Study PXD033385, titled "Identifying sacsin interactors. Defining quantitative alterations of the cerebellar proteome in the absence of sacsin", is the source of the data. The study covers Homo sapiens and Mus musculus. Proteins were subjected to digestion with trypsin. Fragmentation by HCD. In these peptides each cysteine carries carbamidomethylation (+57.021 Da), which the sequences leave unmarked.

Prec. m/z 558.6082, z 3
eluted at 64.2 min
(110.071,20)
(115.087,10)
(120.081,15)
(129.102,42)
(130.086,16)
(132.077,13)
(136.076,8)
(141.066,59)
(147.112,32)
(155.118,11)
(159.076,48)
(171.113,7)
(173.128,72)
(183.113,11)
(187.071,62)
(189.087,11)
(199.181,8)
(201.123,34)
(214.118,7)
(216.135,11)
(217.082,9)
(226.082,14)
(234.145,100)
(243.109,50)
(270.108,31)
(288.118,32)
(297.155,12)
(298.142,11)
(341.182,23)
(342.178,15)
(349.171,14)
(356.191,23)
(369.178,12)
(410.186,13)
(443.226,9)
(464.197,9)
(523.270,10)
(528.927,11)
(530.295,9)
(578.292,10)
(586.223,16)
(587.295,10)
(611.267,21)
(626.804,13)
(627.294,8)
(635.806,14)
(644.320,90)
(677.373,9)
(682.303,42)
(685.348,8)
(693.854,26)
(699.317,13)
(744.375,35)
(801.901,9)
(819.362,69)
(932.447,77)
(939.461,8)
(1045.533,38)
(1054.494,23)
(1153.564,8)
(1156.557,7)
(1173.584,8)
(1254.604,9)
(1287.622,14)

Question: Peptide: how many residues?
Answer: It contains 15 residues.

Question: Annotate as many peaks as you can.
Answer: y1 147.112, y2 234.145, y3 349.171, y4 464.197, y5 611.267, y6 682.303, y7 819.362, y7^2 410.186, y8 932.447, y9 1045.533, y9^2 523.270, y10 1173.584, y10^2 587.295, y11 1287.622, y11^2 644.320, y12^2 693.854, y13^2 744.375, b2 187.071, b3 288.118, y1-H2O 129.102, y1-NH3 130.086, y2-H2O 216.135, y10-NH3 1156.557, y10-H2O^2 578.292, y11-NH3^2 635.806, y12-NH3^2 685.348, b3-H2O 270.108, b4-H2O 369.178, a2 159.076, internal-TV-CO 173.128, internal-TV-H2O 183.113, internal-DT-CO 189.087, internal-TV 201.123, internal-VN 214.118, internal-DT 217.082, internal-NQ 243.109, internal-VNQ 342.178, internal-NQI 356.191, internal-TVNQ 443.226, Imm-H 110.071, Imm-F 120.081

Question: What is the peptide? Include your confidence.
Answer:
1. ADTVNQILHAFDDSK (secure)

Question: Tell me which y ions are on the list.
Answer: y1, y2, y3, y4, y5, y6, y7, y8, y9, y10, y11, y12 and y13.